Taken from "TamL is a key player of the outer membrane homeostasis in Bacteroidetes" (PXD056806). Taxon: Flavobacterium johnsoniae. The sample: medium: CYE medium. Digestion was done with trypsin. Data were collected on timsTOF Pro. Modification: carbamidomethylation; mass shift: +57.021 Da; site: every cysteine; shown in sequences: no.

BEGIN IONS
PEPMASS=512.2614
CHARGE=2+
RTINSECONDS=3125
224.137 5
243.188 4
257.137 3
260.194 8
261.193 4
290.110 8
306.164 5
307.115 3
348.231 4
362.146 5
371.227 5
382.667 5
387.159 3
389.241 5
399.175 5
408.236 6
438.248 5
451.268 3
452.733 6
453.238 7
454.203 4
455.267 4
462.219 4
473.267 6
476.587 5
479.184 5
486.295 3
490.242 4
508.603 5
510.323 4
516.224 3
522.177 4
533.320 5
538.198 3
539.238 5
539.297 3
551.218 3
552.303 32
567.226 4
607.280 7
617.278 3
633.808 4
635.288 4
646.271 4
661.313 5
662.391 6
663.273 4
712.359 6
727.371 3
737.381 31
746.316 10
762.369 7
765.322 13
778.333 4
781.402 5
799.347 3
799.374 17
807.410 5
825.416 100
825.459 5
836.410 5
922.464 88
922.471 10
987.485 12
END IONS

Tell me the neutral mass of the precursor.
Applying (m/z − 1.00728) × 2 yields 1022.508 Da.

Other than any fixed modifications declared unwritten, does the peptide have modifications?
No, there is none to report.

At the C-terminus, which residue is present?
Lysine (K)

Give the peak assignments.
260.194 y_2 +LK; 389.241 y_3 +E; 552.303 y_4 +Y; 825.416 y_6 +SW; 922.464 y_7 +P; 635.288 b_5; 371.227 y_3-H2O; 807.410 y_6-H2O; 452.733 y_7-H2O²⁺; 454.203 b_4-H2O; 617.278 b_5-H2O; 746.316 b_6-H2O

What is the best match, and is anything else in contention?
TPSWYELK, 99%

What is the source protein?
Molybdenum metabolism regulator (BKM63_22985, A0A1J7BM03), residues 799 to 806.

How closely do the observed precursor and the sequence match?
The computed m/z is 512.2609; the error is therefore +0.9 ppm.